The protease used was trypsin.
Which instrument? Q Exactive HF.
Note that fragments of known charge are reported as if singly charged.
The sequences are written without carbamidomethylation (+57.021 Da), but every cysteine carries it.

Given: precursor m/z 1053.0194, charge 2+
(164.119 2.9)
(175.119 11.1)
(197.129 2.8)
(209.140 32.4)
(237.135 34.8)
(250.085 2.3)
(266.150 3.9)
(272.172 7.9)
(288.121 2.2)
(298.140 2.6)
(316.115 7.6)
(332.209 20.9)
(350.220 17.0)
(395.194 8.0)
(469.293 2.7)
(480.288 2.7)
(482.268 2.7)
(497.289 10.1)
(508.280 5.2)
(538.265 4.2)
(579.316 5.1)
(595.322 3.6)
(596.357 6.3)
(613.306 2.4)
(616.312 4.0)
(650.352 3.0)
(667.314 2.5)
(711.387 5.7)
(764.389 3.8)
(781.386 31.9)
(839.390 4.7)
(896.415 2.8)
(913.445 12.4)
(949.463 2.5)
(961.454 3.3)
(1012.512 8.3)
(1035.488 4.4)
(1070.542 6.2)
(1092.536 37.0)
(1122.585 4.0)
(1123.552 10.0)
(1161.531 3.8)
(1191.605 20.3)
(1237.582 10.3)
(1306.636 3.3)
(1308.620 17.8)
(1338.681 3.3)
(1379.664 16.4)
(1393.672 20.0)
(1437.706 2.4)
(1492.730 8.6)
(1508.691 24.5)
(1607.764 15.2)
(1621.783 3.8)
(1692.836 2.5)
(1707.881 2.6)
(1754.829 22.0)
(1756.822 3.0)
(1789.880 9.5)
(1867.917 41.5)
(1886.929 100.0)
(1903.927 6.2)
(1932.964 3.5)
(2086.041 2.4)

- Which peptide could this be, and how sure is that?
  FAPPAELAANANVTAEAYER (prob. 0.99)

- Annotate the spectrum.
  y1 175.119, APP internal 266.150, PAE internal 298.140, PPAE internal 395.194, PPAEL internal 508.280, y4 538.265, PPAELA internal 579.316, b6 613.306, y5 667.314, y7 839.390, y9-17 1035.488, y10 1123.552, y11 1237.582, y12 1308.620, y13 1379.664, y14 1492.730, y15 1621.783, y16 1692.836, y17 1789.880, y18 1886.929
Probable co-eluting peptide: HVIFVDSDVPVDGESFVSR (2+), giving b2 237.135, b3 350.220, b4 497.289, y5 595.322, b5 596.357, b6 711.387, y7 781.386, y8 896.415, b8 913.445, b9 1012.512, y10 1092.536, y11 1191.605, y12 1306.636, y13 1393.672, y14 1508.691, y15 1607.764, y16 1754.829, y17 1867.917